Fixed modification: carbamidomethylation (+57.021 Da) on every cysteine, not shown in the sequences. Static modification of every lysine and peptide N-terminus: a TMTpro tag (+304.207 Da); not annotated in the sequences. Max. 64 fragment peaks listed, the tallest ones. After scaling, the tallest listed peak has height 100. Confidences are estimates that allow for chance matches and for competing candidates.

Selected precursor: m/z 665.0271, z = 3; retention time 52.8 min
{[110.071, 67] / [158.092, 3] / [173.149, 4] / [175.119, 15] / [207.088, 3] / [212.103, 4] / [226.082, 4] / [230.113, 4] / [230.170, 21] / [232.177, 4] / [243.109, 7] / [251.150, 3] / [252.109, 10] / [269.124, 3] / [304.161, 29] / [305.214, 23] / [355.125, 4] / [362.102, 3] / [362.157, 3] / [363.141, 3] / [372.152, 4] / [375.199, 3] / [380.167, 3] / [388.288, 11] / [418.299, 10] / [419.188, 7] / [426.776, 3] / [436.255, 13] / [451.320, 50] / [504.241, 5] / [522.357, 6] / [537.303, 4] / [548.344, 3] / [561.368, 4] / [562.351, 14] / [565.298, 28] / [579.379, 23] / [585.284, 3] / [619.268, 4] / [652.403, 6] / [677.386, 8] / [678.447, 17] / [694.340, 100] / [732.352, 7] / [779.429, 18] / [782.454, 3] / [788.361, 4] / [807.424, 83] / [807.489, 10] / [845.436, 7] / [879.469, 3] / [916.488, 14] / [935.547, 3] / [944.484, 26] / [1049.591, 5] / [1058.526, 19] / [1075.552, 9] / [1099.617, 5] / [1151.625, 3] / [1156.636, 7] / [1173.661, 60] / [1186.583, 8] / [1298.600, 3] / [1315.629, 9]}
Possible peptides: {"MEELHNQEVQK": "near certain"}
Modifications: only the fixed ones
Formula: C73[13C]14H143N19[15N]4O27S
Cleavages seen: 10 of 10
Matched peaks: y1 = 451.320 | y2 = 579.379 | y3 = 678.447 | y4 = 807.489 | y5 = 935.547 | y6 = 1049.591 | b1 = 436.255 | b2 = 565.298 | b3 = 694.340 | b4 = 807.424 | b5 = 944.484 | b6 = 1058.526 | b7 = 1186.583 | b8 = 1315.629 | y2-H2O = 561.368 | y2-NH3 = 562.351 | b7-NH3++ = 585.284 | b8-NH3 = 1298.600 | a2 = 537.303 | a4 = 779.429 | a5 = 916.488 | internal NQ = 243.109 | internal LH = 251.150 | internal HN = 252.109 | internal NQE = 372.152 | internal HNQ = 380.167 | imm(H) = 110.071 | whole tag = 305.214

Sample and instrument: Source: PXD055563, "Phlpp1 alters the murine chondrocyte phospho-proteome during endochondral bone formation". The sample material stems from Mus musculus. Enzyme: trypsin. Analysis was carried out on Orbitrap Fusion Lumos.